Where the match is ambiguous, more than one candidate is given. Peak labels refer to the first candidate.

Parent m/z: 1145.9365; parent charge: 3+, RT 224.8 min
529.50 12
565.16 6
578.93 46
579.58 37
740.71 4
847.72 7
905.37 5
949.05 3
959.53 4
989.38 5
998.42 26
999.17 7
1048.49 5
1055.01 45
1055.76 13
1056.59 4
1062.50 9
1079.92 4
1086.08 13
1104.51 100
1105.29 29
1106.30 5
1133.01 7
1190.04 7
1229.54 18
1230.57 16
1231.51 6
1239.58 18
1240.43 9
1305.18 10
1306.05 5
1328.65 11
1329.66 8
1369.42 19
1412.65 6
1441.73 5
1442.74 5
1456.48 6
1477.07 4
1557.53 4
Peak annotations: 529.50 is b7 2+, 578.93 is b8 2+, 740.71 is b11 2+, 847.72 is b13 2+, 905.37 is b14 2+, 959.53 is y9, 998.42 is b16 2+, 1055.01 is b17 2+, 1104.51 is b18 2+, 1133.01 is b19 2+, 1229.54 is y12, 1230.57 is y12 isotope, 1239.58 is b21 2+, 1305.18 is b22 2+, 1328.65 is y13, 1329.66 is y13 isotope, 1412.65 is b24 2+, 1441.73 is y14, 1442.74 is y14 isotope
Best candidate: [+229.1629]-AALSAGK[+229.1629]VPPETIDSVIVGNVMQSSSDAAY
ID confidence: fairly confident, 90%
Not ruled out: none found
Monoisotopic mass: 3434.8009 Da; Precursor mass error: -3.8 ppm; Explained intensity: 64%; Protein match: 3-ketoacyl-CoA thiolase, mitochondrial (Acaa2, P13437); Position in protein: 39-68; Organism: Rattus norvegicus; Neutral mass: 3434.788 Da

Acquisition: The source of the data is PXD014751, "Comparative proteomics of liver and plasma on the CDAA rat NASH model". The material is from Rattus norvegicus. Recorded for this sample: strain: Han Wistar (RjHan:WI); time: 12 weeks on diet; diet: CDAA and CSAA animals mixed in one TMT plex. The protease used was trypsin. MS2 spectra: CID, acquired on Orbitrap Fusion Lumos. The fragment scans are low resolution (about ±0.5 m/z).